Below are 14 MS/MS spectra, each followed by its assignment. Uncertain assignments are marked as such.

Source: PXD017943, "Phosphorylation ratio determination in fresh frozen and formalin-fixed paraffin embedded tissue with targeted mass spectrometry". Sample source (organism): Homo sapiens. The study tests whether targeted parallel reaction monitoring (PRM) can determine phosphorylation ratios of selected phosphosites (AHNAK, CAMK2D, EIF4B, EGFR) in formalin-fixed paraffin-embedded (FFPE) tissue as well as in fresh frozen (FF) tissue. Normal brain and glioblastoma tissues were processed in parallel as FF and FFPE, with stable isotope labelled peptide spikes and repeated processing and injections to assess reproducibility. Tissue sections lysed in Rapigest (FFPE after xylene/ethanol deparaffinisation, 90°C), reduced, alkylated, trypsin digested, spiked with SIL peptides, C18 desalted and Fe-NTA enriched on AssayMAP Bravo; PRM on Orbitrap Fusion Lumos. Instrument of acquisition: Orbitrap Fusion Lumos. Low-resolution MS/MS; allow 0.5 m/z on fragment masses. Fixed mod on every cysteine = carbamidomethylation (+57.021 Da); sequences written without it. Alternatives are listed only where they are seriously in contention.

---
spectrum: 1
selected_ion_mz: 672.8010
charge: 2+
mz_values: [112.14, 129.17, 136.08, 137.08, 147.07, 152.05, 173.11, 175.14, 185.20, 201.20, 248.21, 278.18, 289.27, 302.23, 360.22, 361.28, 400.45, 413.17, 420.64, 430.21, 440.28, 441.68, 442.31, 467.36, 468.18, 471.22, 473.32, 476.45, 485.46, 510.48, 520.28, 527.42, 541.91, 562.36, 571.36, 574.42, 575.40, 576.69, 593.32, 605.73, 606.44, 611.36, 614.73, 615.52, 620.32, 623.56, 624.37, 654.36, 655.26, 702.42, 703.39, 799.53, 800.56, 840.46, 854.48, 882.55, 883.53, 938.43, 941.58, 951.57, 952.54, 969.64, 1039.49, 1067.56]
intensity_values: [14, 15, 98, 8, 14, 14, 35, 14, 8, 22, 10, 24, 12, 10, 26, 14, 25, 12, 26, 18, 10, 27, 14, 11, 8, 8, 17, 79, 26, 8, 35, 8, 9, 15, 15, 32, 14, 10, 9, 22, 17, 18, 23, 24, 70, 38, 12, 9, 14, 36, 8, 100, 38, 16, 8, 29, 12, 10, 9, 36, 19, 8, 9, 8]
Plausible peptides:
#1 GGYST[Phospho]PQTLANR (very likely)
Mods: phosphorylation on T5
Explained intensity: 42%
Annotated peaks: 136.08 -> imm(Y); 175.14 -> y1; 278.18 -> b3; 289.27 -> y2; 360.22 -> y3; 400.45 -> y7 2+; 473.32 -> y4; 485.46 -> y9-H3PO4 2+; 574.42 -> y5; 575.40 -> y5 isotope; 623.56 -> prec-H3PO4 2+; 702.42 -> y6; 703.39 -> y6 isotope; 799.53 -> y7; 800.56 -> y7 isotope; 854.48 -> b8-H2O; 882.55 -> y8-H3PO4; 883.53 -> y8-H3PO4 isotope; 969.64 -> y9-H3PO4; 1039.49 -> b10-NH3; 1067.56 -> y9

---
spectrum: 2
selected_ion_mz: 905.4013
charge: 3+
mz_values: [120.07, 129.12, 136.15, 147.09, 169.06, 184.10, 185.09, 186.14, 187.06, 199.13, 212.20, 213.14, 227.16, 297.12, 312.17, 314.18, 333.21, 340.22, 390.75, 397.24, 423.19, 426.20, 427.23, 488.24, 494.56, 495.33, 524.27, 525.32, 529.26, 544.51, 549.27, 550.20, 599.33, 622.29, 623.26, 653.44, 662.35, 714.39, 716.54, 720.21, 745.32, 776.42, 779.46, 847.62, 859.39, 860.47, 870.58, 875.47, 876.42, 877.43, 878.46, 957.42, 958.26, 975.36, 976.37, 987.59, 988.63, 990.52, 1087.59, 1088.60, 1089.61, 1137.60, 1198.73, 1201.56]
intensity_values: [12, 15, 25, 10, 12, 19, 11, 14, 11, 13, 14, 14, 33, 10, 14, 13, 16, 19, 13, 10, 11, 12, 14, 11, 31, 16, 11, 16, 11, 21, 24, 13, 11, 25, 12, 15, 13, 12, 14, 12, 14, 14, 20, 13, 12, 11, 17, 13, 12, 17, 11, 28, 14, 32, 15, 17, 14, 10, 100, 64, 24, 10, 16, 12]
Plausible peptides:
#1 RQSS[Phospho]T[Phospho]PSAPELGQQPDVNISEWK (toss-up)
#2 RQS[Phospho]ST[Phospho]PSAPELGQQPDVNISEWK (toss-up)
#3 RQS[Phospho]S[Phospho]TPSAPELGQQPDVNISEWK (long shot)
Localization is not certain.
Annotated peaks under the best match: 129.12 -> a1 or y1-H2O; 147.09 -> y1; 333.21 -> y2; 544.51 -> y9 2+; 549.27 -> y4; 622.29 -> b5-H3PO4; 623.26 -> b5-H3PO4 isotope; 662.35 -> y5; 720.21 -> b5; 776.42 -> y6; 870.58 -> y15 2+; 875.47 -> y7; 877.43 -> b8-H3PO4; 878.46 -> b8-H3PO4 isotope; 975.36 -> b8; 976.37 -> b8 isotope; 990.52 -> y8; 1087.59 -> y9; 1201.56 -> b10

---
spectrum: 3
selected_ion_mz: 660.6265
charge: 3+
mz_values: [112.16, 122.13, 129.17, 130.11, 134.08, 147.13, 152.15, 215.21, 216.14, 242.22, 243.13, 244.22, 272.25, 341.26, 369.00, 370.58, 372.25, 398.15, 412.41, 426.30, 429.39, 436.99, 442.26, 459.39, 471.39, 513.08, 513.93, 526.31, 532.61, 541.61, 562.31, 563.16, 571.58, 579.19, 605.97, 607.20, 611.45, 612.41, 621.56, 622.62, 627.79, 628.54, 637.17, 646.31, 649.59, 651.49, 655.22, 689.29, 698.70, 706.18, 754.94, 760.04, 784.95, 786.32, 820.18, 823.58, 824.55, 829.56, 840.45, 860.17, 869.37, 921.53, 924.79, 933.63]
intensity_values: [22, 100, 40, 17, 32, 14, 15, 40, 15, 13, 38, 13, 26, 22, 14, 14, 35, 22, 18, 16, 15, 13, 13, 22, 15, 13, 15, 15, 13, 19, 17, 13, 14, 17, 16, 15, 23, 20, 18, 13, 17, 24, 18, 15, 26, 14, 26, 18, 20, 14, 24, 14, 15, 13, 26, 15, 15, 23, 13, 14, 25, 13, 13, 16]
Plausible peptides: no confident match

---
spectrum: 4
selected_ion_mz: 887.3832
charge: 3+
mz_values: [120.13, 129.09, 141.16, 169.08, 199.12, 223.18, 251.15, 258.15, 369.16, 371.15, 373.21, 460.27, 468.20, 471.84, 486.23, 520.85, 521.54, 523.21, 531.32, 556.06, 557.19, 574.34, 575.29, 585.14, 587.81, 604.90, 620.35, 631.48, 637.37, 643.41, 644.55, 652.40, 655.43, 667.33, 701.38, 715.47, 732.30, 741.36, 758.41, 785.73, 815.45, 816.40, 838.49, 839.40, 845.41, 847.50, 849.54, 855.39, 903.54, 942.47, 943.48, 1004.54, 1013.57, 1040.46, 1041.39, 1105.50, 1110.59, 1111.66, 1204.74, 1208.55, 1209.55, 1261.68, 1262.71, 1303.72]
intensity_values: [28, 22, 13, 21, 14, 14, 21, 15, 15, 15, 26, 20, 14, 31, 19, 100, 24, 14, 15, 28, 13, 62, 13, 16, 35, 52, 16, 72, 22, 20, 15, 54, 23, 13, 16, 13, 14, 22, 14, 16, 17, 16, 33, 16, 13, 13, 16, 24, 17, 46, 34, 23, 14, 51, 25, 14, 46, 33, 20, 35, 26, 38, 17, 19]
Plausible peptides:
#1 SKETSSPGTDDVFTPAPSDS[Phospho]PSSQR (very likely)
Mods: phosphorylation on S20
Explained intensity: 48%
Annotated peaks: 120.13 -> imm(F); 199.12 -> b2-NH3; 373.21 -> y3-NH3; 460.27 -> y4-NH3; 471.84 -> y9-H3PO4 2+; 520.85 -> y9 2+; 574.34 -> y5; 575.29 -> y5 isotope; 604.90 -> y11 2+; 620.35 -> b6; 643.41 -> y6-H3PO4; 655.43 -> y12 2+; 667.33 -> b13-H2O 2+; 741.36 -> y6; 758.41 -> y7-H3PO4; 845.41 -> y8-H3PO4; 847.50 -> a9; 942.47 -> y9-H3PO4; 1013.57 -> y10-H3PO4; 1040.46 -> y9; 1041.39 -> y9 isotope; 1105.50 -> b11; 1110.59 -> y11-H3PO4; 1111.66 -> y11-H3PO4 isotope; 1208.55 -> y11; 1209.55 -> y11 isotope

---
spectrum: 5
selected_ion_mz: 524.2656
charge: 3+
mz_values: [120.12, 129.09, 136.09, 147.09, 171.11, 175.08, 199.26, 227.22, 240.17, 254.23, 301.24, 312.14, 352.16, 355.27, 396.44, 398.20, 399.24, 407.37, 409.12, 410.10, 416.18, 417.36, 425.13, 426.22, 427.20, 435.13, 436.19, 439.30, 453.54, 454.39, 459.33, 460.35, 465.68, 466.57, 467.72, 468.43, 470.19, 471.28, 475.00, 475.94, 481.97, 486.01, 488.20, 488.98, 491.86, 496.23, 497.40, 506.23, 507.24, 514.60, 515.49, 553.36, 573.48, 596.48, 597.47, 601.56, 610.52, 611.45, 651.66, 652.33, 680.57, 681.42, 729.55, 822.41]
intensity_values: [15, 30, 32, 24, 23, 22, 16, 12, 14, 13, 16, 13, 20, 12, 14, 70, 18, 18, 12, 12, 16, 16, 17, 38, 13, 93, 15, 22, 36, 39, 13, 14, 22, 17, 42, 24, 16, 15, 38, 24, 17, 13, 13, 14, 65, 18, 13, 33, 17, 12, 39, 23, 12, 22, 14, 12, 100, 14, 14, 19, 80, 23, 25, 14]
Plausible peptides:
#1 IGT[Phospho]PTRPCPLPPGK (very likely)
Mods: phosphorylation on T3
Explained intensity: 35%
Annotated peaks: 129.09 -> y1-H2O; 147.09 -> y1; 171.11 -> b2; 254.23 -> b3-H3PO4; 301.24 -> y3; 352.16 -> b3; 398.20 -> y4; 399.24 -> y4 isotope; 467.72 -> y12 3+; 481.97 -> b9-H3PO4 2+ or b8 2+; 491.86 -> prec-H3PO4 3+; 610.52 -> y11 2+; 680.57 -> y13-H3PO4 2+; 729.55 -> y13 2+

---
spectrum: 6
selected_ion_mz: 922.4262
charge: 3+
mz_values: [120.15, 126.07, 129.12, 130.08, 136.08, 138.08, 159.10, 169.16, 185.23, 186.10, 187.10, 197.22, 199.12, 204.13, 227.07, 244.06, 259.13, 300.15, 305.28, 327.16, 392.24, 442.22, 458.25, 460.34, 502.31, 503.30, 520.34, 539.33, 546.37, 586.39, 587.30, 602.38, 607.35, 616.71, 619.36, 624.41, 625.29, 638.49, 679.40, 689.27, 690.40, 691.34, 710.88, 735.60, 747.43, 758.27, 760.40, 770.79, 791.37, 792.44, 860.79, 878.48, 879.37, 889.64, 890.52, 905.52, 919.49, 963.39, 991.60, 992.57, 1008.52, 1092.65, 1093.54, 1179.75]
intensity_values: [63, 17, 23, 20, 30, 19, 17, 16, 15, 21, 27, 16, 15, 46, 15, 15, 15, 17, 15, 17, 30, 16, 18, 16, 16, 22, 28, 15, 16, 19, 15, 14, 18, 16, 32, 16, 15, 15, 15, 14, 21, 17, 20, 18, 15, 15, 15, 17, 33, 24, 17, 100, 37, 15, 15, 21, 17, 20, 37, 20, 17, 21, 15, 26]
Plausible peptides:
#1 ENENSS[Phospho]PVAGAFGVFSTISTAVQSTGK (likely)
#2 ENENS[Phospho]SPVAGAFGVFSTISTAVQSTGK (long shot)
Localization is not certain.
Annotated peaks under the best match: 120.15 -> imm(F); 129.12 -> y1-H2O; 186.10 -> y2-H2O; 187.10 -> y2-NH3 or b3 2+; 204.13 -> y2; 227.07 -> b2-NH3; 244.06 -> b2; 305.28 -> y3; 392.24 -> y4; 502.31 -> y5-H2O; 503.30 -> y5-NH3; 520.34 -> y5; 602.38 -> y6-NH3; 619.36 -> y6; 690.40 -> y7; 791.37 -> y8; 878.48 -> y9; 879.37 -> y9 isotope; 991.60 -> y10; 992.57 -> y10 isotope; 1008.52 -> b9; 1092.65 -> y11; 1093.54 -> y11 isotope; 1179.75 -> y12

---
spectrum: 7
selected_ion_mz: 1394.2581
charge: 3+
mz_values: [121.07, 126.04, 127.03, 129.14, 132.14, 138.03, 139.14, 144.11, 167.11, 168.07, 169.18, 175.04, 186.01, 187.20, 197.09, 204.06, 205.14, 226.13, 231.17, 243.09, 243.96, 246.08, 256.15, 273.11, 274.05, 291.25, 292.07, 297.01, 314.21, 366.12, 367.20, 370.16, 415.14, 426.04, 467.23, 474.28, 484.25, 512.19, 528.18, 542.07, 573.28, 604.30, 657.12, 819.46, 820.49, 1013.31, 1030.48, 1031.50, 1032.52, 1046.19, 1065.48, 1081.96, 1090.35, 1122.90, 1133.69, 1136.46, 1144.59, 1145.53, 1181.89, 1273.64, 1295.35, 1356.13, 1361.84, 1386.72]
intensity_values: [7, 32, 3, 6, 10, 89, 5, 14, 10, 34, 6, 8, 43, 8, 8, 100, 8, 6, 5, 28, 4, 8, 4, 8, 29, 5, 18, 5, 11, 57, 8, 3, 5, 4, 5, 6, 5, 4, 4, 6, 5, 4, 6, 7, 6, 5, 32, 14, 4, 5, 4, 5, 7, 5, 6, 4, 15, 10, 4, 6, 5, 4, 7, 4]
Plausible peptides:
#1 NQATSATSEKDNDDDQS[Phospho]DKGTYTIELENPNSEEVEAR (toss-up)
#2 NQATSATSEKDNDDDQSDKGTYT[Phospho]IELENPNSEEVEAR (long shot)
#3 NQATSATSEKDNDDDQSDKGT[Phospho]YTIELENPNSEEVEAR (long shot)
#4 NQATSATS[Phospho]EKDNDDDQSDKGTYTIELENPNSEEVEAR (long shot)
Localization is not certain.
Annotated peaks under the best match: 175.04 -> y1; 226.13 -> b2-NH3; 243.09 -> b2; 246.08 -> y2; 297.01 -> b3-NH3; 314.21 -> b3; 415.14 -> b4; 467.23 -> y8 2+; 474.28 -> y4; 484.25 -> b5-H2O; 573.28 -> b6; 819.46 -> y7; 1030.48 -> y9; 1031.50 -> y9 isotope; 1090.35 -> y19 2+; 1133.69 -> b11; 1144.59 -> y10; 1145.53 -> y10 isotope; 1273.64 -> y11; 1295.35 -> y22 2+; 1386.72 -> y12

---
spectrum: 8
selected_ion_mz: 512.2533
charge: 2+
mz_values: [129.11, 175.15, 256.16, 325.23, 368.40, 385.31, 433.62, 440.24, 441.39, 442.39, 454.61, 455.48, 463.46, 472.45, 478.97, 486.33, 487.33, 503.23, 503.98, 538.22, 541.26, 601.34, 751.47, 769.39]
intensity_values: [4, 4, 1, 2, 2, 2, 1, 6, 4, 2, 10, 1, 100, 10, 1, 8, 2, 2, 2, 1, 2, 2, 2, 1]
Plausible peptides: unknown

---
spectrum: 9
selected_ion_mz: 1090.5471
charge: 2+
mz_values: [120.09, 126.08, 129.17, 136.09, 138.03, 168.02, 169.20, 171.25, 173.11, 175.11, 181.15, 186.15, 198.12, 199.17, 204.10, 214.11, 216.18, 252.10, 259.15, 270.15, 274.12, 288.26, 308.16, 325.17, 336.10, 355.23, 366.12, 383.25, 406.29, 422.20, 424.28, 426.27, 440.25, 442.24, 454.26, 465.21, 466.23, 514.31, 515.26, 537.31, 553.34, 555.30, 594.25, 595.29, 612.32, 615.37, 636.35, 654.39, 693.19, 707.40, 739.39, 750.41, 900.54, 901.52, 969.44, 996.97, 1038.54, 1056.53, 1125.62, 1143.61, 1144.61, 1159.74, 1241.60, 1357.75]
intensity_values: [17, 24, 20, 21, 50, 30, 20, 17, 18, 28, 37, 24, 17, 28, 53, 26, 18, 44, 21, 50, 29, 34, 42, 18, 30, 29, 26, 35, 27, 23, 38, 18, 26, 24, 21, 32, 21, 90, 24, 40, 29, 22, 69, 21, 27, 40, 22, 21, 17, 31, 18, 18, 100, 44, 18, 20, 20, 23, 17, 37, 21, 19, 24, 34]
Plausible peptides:
#1 TAPTALGITLSSS[Phospho]PTSTPELR (very likely)
#2 TAPTALGITLSS[Phospho]SPTSTPELR (long shot)
Localization is not certain.
Mods: phosphorylation on S13
Explained intensity: 47%
Annotated peaks under the best match: 173.11 -> b2; 175.11 -> y1; 252.10 -> b3-H2O; 270.15 -> b3; 288.26 -> y2; 424.28 -> b5-H2O; 442.24 -> b5; 514.31 -> y4; 515.26 -> y4 isotope; 537.31 -> b6-H2O; 555.30 -> b6; 594.25 -> b7-H2O; 595.29 -> b7-H2O isotope; 612.32 -> b7; 615.37 -> y5; 707.40 -> b8-H2O; 900.54 -> y8; 901.52 -> y8 isotope; 969.44 -> y9-H3PO4; 1056.53 -> y10-H3PO4; 1143.61 -> y11-H3PO4; 1144.61 -> y11-H3PO4 isotope; 1241.60 -> y11; 1357.75 -> y13-H3PO4

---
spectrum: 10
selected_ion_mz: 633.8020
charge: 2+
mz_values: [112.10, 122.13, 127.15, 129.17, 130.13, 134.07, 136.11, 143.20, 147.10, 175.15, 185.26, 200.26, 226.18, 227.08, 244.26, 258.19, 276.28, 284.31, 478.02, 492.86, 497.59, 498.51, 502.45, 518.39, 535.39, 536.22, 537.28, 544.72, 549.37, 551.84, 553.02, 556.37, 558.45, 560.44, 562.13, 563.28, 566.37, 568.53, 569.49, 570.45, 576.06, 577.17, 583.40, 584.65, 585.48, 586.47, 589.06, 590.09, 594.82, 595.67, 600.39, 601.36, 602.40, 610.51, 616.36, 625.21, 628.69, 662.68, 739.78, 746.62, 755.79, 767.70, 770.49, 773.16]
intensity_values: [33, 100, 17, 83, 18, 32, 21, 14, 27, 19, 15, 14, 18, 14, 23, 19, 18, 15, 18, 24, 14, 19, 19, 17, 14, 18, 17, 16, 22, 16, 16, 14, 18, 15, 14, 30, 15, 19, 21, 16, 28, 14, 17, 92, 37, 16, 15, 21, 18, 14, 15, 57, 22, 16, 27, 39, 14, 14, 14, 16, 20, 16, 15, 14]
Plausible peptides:
#1 SPVSKS[Phospho]PVEEK (likely)
#2 SPVS[Phospho]KSPVEEK (long shot)
Localization is not certain.
Annotated peaks under the best match: 129.17 -> y1-H2O; 147.10 -> y1; 185.26 -> b2; 258.19 -> y2-H2O; 276.28 -> y2; 284.31 -> b3; 584.65 -> prec-H3PO4 2+; 601.36 -> y5; 602.40 -> y5 isotope; 625.21 -> prec-H2O 2+

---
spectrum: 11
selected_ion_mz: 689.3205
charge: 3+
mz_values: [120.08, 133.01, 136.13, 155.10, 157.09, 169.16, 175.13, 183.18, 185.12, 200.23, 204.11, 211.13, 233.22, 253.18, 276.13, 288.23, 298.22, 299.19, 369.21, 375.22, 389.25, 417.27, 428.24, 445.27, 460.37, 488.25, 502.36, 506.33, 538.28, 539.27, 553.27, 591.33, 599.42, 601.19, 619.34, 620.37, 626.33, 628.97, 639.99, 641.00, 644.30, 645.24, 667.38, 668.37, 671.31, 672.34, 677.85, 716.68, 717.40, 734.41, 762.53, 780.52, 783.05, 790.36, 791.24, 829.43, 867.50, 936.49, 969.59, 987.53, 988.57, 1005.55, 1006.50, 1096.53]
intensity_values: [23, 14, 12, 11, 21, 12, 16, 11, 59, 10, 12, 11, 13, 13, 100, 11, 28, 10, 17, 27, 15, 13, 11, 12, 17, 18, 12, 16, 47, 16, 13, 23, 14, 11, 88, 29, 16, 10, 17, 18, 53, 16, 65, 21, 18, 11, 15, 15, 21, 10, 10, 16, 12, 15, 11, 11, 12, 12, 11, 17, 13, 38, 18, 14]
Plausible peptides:
#1 LAIFGPLCCS[Phospho]SLEYSIR (very likely)
#2 LAIFGPLCCSS[Phospho]LEYSIR (long shot)
Localization is not certain.
Mods: phosphorylation on S10
Explained intensity: 40%
Annotated peaks under the best match: 120.08 -> imm(F); 136.13 -> imm(Y); 157.09 -> a2 or y1-H2O; 175.13 -> y1; 185.12 -> b2; 288.23 -> y2; 298.22 -> b3; 375.22 -> y3; 417.27 -> a4; 445.27 -> b4; 502.36 -> b5; 538.28 -> y4; 539.27 -> y4 isotope; 591.33 -> b10-H2O 2+; 599.42 -> b6; 628.97 -> y10-H3PO4 2+; 667.38 -> y5; 668.37 -> y5 isotope; 677.85 -> y10 2+; 734.41 -> y11 2+; 780.52 -> y6; 783.05 -> y12 2+; 867.50 -> y7; 936.49 -> y8-H3PO4; 1096.53 -> y9-H3PO4

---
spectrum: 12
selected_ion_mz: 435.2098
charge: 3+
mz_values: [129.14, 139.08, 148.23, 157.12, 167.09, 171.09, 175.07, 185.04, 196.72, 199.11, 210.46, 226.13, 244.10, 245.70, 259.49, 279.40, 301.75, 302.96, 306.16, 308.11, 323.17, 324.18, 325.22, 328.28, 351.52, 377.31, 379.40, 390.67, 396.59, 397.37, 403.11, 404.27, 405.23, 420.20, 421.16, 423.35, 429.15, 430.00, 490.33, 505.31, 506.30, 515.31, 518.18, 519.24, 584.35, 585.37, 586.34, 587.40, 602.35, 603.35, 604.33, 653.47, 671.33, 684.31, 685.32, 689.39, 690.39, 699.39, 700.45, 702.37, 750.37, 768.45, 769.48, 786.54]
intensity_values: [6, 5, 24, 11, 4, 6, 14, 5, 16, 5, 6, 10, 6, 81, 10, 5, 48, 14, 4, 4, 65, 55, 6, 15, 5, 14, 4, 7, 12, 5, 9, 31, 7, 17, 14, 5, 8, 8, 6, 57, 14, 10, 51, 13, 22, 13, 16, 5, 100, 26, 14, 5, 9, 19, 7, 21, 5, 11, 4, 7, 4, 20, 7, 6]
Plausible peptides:
#1 RS[Phospho]PPPSPTTQR (near certain)
Mods: phosphorylation on S2
Explained intensity: 58%
Annotated peaks: 129.14 -> a1; 157.12 -> y1-H2O; 175.07 -> y1; 226.13 -> b2-H3PO4; 259.49 -> b5-H3PO4 2+ or b4 2+; 301.75 -> y5 2+; 306.16 -> b2-H2O; 308.11 -> b5 2+; 323.17 -> b3-H3PO4; 404.27 -> y3; 405.23 -> y3 isotope; 420.20 -> b4-H3PO4; 505.31 -> y4; 506.30 -> y4 isotope; 518.18 -> b4; 519.24 -> b4 isotope; 584.35 -> y5-H2O; 602.35 -> y5; 603.35 -> y5 isotope; 671.33 -> y6-H2O; 684.31 -> b6-H2O; 689.39 -> y6; 690.39 -> y6 isotope; 702.37 -> b6; 768.45 -> y7-H2O; 769.48 -> y7-H2O isotope; 786.54 -> y7

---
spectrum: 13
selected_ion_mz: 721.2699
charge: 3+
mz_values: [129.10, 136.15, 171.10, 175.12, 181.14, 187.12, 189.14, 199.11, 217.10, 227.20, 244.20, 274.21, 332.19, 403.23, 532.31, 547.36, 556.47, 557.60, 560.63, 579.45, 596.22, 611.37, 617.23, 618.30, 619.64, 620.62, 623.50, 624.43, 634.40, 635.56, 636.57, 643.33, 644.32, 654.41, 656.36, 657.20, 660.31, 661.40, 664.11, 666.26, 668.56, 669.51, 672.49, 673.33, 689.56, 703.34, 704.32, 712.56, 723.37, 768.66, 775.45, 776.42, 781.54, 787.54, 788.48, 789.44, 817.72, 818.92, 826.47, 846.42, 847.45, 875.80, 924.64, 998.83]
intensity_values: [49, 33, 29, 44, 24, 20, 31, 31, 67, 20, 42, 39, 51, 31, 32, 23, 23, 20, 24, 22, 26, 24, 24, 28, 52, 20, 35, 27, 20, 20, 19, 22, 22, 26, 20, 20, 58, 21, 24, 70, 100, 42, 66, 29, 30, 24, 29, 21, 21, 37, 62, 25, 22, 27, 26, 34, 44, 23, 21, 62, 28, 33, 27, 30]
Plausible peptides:
#1 TDDVS[Phospho]EKT[Phospho]S[Phospho]LADQEEVR (near certain)
Mods: phosphorylation on S5, phosphorylation on T8 and phosphorylation on S9
Explained intensity: 31%
Annotated peaks: 175.12 -> y1; 189.14 -> a2; 199.11 -> b2-H2O; 217.10 -> b2; 274.21 -> y2; 332.19 -> b3; 403.23 -> y3; 532.31 -> y4; 643.33 -> y5-NH3; 654.41 -> y10 2+; 660.31 -> y5; 661.40 -> y5 isotope; 775.45 -> y6; 776.42 -> y6 isotope; 846.42 -> y7; 847.45 -> y7 isotope; 924.64 -> y15-H3PO4 2+

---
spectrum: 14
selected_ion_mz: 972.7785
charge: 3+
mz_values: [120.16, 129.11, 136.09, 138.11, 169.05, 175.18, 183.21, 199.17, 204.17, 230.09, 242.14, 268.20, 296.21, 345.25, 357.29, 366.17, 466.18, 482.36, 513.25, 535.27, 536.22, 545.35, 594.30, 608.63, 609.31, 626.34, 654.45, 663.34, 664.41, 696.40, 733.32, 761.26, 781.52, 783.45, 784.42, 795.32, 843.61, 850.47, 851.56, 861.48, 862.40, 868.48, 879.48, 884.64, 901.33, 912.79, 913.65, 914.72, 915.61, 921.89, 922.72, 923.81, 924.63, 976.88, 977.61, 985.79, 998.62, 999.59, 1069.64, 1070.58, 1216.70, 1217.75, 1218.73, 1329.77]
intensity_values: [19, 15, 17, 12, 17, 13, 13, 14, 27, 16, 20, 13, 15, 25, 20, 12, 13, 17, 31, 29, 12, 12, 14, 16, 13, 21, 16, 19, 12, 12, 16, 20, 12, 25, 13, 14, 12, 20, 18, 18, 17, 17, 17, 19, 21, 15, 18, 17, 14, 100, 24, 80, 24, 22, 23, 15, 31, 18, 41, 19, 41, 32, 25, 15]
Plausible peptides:
#1 ES[Phospho]PSEGS[Phospho]LQPSSIQIFANTSTLHGIR (toss-up)
#2 ES[Phospho]PS[Phospho]EGSLQPSSIQIFANTSTLHGIR (long shot)
#3 ESPS[Phospho]EGS[Phospho]LQPSSIQIFANTSTLHGIR (long shot)
Localization is not certain.
Annotated peaks under the best match: 120.16 -> imm(F); 175.18 -> y1; 199.17 -> b2-H3PO4; 296.21 -> b3-H3PO4; 345.25 -> y3; 366.17 -> a3; 482.36 -> y4; 696.40 -> y6; 783.45 -> y7; 784.42 -> y7 isotope; 884.64 -> y8; 921.89 -> y17 2+; 985.79 -> y18 2+; 998.62 -> y9; 999.59 -> y9 isotope; 1069.64 -> y10; 1070.58 -> y10 isotope; 1216.70 -> y11; 1217.75 -> y11 isotope; 1329.77 -> y12